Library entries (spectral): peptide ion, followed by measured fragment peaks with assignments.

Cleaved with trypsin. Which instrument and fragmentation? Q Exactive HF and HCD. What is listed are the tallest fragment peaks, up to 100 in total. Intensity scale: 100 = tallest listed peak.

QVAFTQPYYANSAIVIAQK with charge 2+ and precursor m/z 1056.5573
- 120.080 ... 100 imm F
- 1437.770 ... 68 y13
- 299.170 ... 67 b3
- 200.138 ... 61 a2
- 228.133 ... 55 b2
- 346.207 ... 31 y3
- 101.071 ... 31 a1
- 183.112 ... 29
- 459.291 ... 28 y4
- 281.159 ... 27 b3-H2O
- 558.357 ... 24 y5
- 302.149 ... 23 internal AFT-H2O
- 230.112 ... 22 internal TQ
- 136.075 ... 21 imm Y
- 129.102 ... 21 y1-H2O
- 231.112 ... 20 internal FT-H2O
- 979.484 ... 20
- 210.123 ... 19 b2-H2O
- 219.112 ... 18 internal AF
- 282.141 ... 18 b3-NH3
- 147.112 ... 18 y1
- 1014.592 ... 18 y10
- 880.418 ... 17
- 530.261 ... 17 b5-NH3
- 529.274 ... 17 b5-H2O
- 657.332 ... 17 b6-H2O
- 261.123 ... 16 internal PY
- 401.216 ... 16
- 191.117 ... 15 internal AF-CO
- 182.128 ... 15
- 863.391 ... 15
- 512.249 ... 14
- 249.122 ... 14 internal FT
- 767.331 ... 14
- 258.144 ... 14 y2-NH3
- 233.127 ... 14 internal PY-CO
- 943.554 ... 13 y9
- 175.118 ... 13
- 424.185 ... 13 internal PYY
- 1092.561 ... 12
- 429.209 ... 12 b4-NH3
- 1177.651 ... 12 y11
- 495.220 ... 12 internal PYYA
- 609.262 ... 11 internal PYYAN
- 275.170 ... 11 y2
- 320.158 ... 11 internal AFT
- 640.311 ... 11
- 446.239 ... 11 b4
- 212.102 ... 11 internal TQ-H2O
- 671.441 ... 11 y6
- 428.228 ... 10 b4-H2O
- 1163.597 ... 10
- 829.510 ... 10 y8
- 547.292 ... 10 b5
- 359.172 ... 10 internal FTQ-H2O
- 514.249 ... 10
- 749.319 ... 10
- 200.102 ... 9 internal AQ
- 511.266 ... 9
- 377.181 ... 9 internal FTQ
- 962.454 ... 9
- 254.150 ... 9
- 658.327 ... 9
- 719.388 ... 9 y13^2
- 257.124 ... 9
- 750.308 ... 8
- 400.231 ... 8
- 1548.782 ... 8
- 319.176 ... 8
- 257.160 ... 8 y2-H2O
- 130.086 ... 8 y1-NH3
- 339.164 ... 8
- 169.133 ... 8
- 991.447 ... 7
- 1667.869 ... 7
- 110.071 ... 7
- 129.065 ... 7
- 325.186 ... 7
- 556.307 ... 7
- 311.169 ... 7
- 240.133 ... 7
- 211.107 ... 7 b2-NH3
- 639.321 ... 7
- 742.479 ... 7 y7
- 418.243 ... 7 a4
- 546.295 ... 7
- 696.295 ... 7 internal PYYANS
- 318.179 ... 7 internal VAF
- 992.463 ... 7
- 1666.841 ... 6
- 244.164 ... 6
- 1340.707 ... 6 y12
- 415.181 ... 6
- 679.282 ... 6
- 675.344 ... 6 b6
- 1376.639 ... 6
- 881.410 ... 6
- 485.261 ... 6
- 313.186 ... 6 internal IAQ
- 1048.036 ... 6 precursor-NH3^2
How sure: 0.99

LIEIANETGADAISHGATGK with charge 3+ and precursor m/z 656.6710
- 199.180 ... 100 a2
- 227.174 ... 43 b2
- 120.080 ... 35
- 215.138 ... 32
- 129.102 ... 27 y1-H2O
- 147.112 ... 25 y1
- 205.096 ... 23
- 334.138 ... 22
- 243.133 ... 21
- 356.217 ... 19 b3
- 1084.532 ... 18 y12
- 186.086 ... 16
- 102.055 ... 15 imm E
- 130.086 ... 14 y1-NH3
- 244.092 ... 14 internal GAD
- 1185.580 ... 14 y13
- 204.133 ... 13 y2
- 197.128 ... 13
- 953.537 ... 13
- 801.371 ... 13
- 670.422 ... 13
- 865.367 ... 12
- 433.239 ... 12 y5
- 956.475 ... 11 y10
- 570.298 ... 10 y6
- 110.071 ... 10 imm H
- 1054.585 ... 10
- 187.071 ... 9
- 841.451 ... 9 y9
- 736.327 ... 9
- 770.415 ... 9 y8
- 136.075 ... 9
- 175.118 ... 8
- 315.131 ... 8 internal ANE
- 157.133 ... 8
- 177.101 ... 8
- 1085.573 ... 8
- 185.128 ... 7
- 658.327 ... 7
- 672.328 ... 7
- 914.495 ... 7
- 305.181 ... 7 y3
- 593.294 ... 7 y13^2
- 978.460 ... 7
- 159.075 ... 6
- 216.097 ... 6
- 1186.629 ... 6
- 260.196 ... 6
- 284.123 ... 6
- 213.086 ... 6
- 543.281 ... 6
- 143.117 ... 6
- 141.065 ... 6
- 607.285 ... 5
- 508.215 ... 5
- 298.104 ... 5
- 750.356 ... 5 y16^2
- 101.071 ... 5
- 228.175 ... 5
- 1027.515 ... 5 y11
- 129.065 ... 5
- 361.243 ... 5
- 345.139 ... 5 internal NET
- 169.060 ... 5
- 644.359 ... 5
- 225.123 ... 4
- 648.385 ... 4
- 284.195 ... 4
- 1139.676 ... 4
- 715.358 ... 4
- 226.082 ... 4
- 201.122 ... 4
- 299.172 ... 4 internal IAN
- 296.160 ... 4 internal EIA-H2O
- 714.837 ... 4 y15^2
- 1167.656 ... 4
- 314.170 ... 4 internal EIA
- 642.431 ... 4
- 167.093 ... 4
- 367.160 ... 3
- 1314.673 ... 3
- 1036.580 ... 3
- 1101.539 ... 3
- 158.092 ... 3
- 353.150 ... 3
- 327.131 ... 3 internal NET-H2O
- 185.164 ... 3
- 232.140 ... 3
- 444.219 ... 3
- 300.152 ... 3 internal DAI
- 416.174 ... 3 internal ANET
- 230.112 ... 3 internal TGA
- 750.876 ... 3
- 186.122 ... 3 y2-H2O
- 1100.523 ... 3
- 169.096 ... 3
- 183.148 ... 3
- 185.092 ... 3
- 706.325 ... 3 y15-NH3^2
- 199.071 ... 3
How sure: 0.99

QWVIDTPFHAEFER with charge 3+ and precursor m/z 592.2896
- 110.071 ... 100 imm H
- 143.117 ... 90
- 651.308 ... 86 y5
- 175.118 ... 79 y1
- 516.747 ... 78 y8^2
- 272.170 ... 73
- 788.364 ... 68 y6
- 394.686 ... 66 y6^2
- 120.080 ... 64 imm F
- 185.164 ... 55 internal VI-CO
- 270.122 ... 53
- 136.075 ... 50
- 1032.485 ... 50 y8
- 297.133 ... 47 b2-H2O
- 567.269 ... 43 y9^2
- 256.201 ... 43
- 287.149 ... 43 a2
- 269.139 ... 42
- 130.065 ... 41
- 580.271 ... 31 y4
- 935.432 ... 30 y7
- 159.091 ... 30 imm W
- 813.518 ... 29
- 101.071 ... 27 a1
- 229.117 ... 27 internal ID
- 681.326 ... 27 y11^2
- 129.102 ... 26
- 624.311 ... 23 b5-H2O
- 624.784 ... 23 y10^2
- 643.413 ... 22
- 899.467 ... 21
- 213.159 ... 21 internal VI
- 298.114 ... 20 b2-NH3
- 396.201 ... 20 b3-H2O
- 451.227 ... 19 y3
- 217.081 ... 19 internal DT
- 200.102 ... 19
- 129.065 ... 19
- 217.133 ... 19 internal PF-CO
- 284.195 ... 19
- 171.112 ... 18 internal TP-CO
- 468.219 ... 17 y7^2
- 586.285 ... 17 precursor-H2O^3
- 200.138 ... 16
- 397.184 ... 16 b3-NH3
- 201.122 ... 16 internal ID-CO
- 230.076 ... 16
- 1248.564 ... 16 y10
- 615.778 ... 15 y10-H2O^2
- 625.298 ... 15 b5-NH3
- 147.112 ... 15
- 189.086 ... 14 internal DT-CO
- 245.075 ... 14
- 725.360 ... 13 b6-H2O
- 102.055 ... 13 imm E
- 199.180 ... 12
- 132.080 ... 12
- 244.092 ... 12
- 969.478 ... 12 b8-H2O
- 970.475 ... 12 b8-H2O 13C
- 156.076 ... 11
- 215.138 ... 11
- 315.143 ... 11 b2
- 187.086 ... 11
- 800.398 ... 11
- 707.347 ... 11
- 627.384 ... 11
- 301.112 ... 11
- 243.132 ... 11
- 183.112 ... 11
- 288.202 ... 10
- 158.092 ... 10 y1-NH3
- 756.498 ... 10
- 183.076 ... 10
- 209.104 ... 10 internal HA
- 245.128 ... 10 internal PF
- 369.191 ... 9
- 157.133 ... 9
- 328.185 ... 9 internal VID
- 159.076 ... 9
- 173.128 ... 9
- 558.264 ... 9 y9-H2O^2
- 514.369 ... 9
- 199.106 ... 9 internal TP
- 942.566 ... 9
- 173.091 ... 9
- 330.165 ... 9 internal IDT
- 280.106 ... 8
- 130.086 ... 8
- 509.285 ... 8 b4-H2O
- 186.087 ... 8
- 293.112 ... 8
- 513.350 ... 8
- 545.257 ... 8
- 228.133 ... 8
- 299.169 ... 8
- 473.212 ... 8
- 155.081 ... 8
- 730.859 ... 8 y12^2
- 185.128 ... 7
How sure: 0.99